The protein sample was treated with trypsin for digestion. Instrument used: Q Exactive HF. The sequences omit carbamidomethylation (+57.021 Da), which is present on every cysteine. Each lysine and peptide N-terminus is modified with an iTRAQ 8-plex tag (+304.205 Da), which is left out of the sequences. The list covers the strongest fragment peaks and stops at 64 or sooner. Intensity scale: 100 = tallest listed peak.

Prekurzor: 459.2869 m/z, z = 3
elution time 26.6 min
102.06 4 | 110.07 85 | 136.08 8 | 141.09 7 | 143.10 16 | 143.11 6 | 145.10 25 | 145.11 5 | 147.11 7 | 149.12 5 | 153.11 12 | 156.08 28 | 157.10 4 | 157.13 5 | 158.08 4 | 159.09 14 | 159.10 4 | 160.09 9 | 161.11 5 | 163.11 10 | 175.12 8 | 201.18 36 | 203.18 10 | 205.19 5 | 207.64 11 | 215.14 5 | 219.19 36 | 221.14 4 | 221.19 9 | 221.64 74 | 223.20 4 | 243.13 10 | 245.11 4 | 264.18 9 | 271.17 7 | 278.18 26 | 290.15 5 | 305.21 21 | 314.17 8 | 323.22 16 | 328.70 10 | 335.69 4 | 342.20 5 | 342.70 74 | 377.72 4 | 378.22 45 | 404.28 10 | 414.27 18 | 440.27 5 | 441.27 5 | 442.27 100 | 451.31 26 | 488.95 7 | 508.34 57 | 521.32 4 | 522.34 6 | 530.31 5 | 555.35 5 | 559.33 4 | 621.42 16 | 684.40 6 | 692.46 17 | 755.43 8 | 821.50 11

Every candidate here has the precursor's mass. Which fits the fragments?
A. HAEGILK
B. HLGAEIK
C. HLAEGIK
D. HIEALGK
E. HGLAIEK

Answer: D
Count the b and y ions that match: 3 for A, 6 for B, 9 for C, 13 for D and 3 for E.

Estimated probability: 99%
Peak labels: 451.31 (y1), 508.34 (y2), 621.42 (y3), 692.46 (y4), 821.50 (y5), 442.27 (b1), 221.64 (b1 2+), 555.35 (b2), 278.18 (b2 2+), 684.40 (b3), 342.70 (b3 2+), 755.43 (b4), 378.22 (b4 2+), 414.27 (a1), 215.14 (int(IE-CO)), 243.13 (int(IE)), 314.17 (int(IEA)), 102.06 (imm(E)), 110.07 (imm(H)), 305.21 (whole tag)